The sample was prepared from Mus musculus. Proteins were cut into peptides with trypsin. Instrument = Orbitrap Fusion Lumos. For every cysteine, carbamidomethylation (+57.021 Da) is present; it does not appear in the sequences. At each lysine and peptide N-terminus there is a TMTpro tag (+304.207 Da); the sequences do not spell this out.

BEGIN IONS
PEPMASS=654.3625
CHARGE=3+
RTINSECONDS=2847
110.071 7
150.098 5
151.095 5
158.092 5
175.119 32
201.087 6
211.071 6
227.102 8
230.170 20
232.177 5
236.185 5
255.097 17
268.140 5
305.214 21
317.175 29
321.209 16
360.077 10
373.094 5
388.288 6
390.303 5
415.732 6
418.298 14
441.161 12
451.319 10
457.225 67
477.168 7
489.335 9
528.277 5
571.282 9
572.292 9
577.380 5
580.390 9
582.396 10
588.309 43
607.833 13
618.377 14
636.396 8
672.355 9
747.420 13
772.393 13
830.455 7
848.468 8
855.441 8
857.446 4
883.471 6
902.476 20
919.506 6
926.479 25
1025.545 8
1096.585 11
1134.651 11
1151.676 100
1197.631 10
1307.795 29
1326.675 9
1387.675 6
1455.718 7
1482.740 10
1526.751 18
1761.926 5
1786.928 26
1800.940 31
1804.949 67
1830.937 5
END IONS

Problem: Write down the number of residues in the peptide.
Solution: A total of 16 residues.

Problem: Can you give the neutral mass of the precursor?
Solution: It is 1960.066 Da, since (m/z − 1.00728) × 3 gives that value.

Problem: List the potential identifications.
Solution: IAEETAVAQRPGGTTR
ID confidence: 0.99

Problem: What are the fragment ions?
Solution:
y1-NH3 158.092
y1 175.119
whole tag 305.214
a1 390.303
b1 418.298
b2 489.335
y6-NH3 571.282
y6 588.309
y12++ 607.833
b3 618.377
y13++ 672.355
b4 747.420
y15++ 772.393
b5-H2O 830.455
b5 848.468
y8-NH3 855.441
b6 919.506
y9-NH3 926.479
y10-NH3 1025.545
y11-NH3 1096.585
y12-NH3 1197.631
y13-NH3 1326.675
y14-NH3 1455.718
y15-NH3 1526.751